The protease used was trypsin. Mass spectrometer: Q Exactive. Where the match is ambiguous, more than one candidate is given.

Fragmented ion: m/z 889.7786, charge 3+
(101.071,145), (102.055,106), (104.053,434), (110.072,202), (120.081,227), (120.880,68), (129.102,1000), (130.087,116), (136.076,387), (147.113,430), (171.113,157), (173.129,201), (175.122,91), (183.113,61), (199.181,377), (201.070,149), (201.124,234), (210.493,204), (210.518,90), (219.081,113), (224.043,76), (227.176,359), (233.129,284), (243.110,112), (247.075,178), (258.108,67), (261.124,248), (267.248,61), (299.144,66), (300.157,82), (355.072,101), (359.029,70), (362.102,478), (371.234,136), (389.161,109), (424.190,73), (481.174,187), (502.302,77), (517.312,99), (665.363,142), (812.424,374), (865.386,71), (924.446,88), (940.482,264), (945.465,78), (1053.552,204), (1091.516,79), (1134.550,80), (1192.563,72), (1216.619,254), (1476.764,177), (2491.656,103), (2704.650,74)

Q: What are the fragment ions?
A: 101.071 is Imm-Q, 104.053 is Imm-M, 120.081 is Imm-F, 129.102 is y1-H2O+, 130.087 is y1-NH3+, 136.076 is Imm-Y, 147.113 is y1+, 219.081 is a2+, 233.129 is internal PY-CO, 243.110 is internal NQ, 247.075 is b2+, 261.124 is internal PY, 362.102 is b3+, 371.234 is y3-NH3+, 424.190 is b7-H2O++, 502.302 is y4+, 665.363 is y5+, 812.424 is y6+, 865.386 is b7+, 940.482 is y7+, 1053.552 is y8+, 1216.619 is y9+, 1476.764 is y11+

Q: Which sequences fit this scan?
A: {"MDDFKLDKPTPYYLQFYNQLK": "high, 99%"}

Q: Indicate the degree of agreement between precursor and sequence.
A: Calculated m/z: 889.7770; error: +1.8 ppm.

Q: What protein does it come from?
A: Uncharacterized HTH-type transcriptional regulator YdhC (ydhC, O05494), residues 1 to 21.

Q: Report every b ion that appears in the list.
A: b2, b3 and b7.

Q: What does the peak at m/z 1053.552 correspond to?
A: Ion: y8+. m/z: 1053.552. Corresponds to the last 8 residues (LQFYNQLK), charge 1+.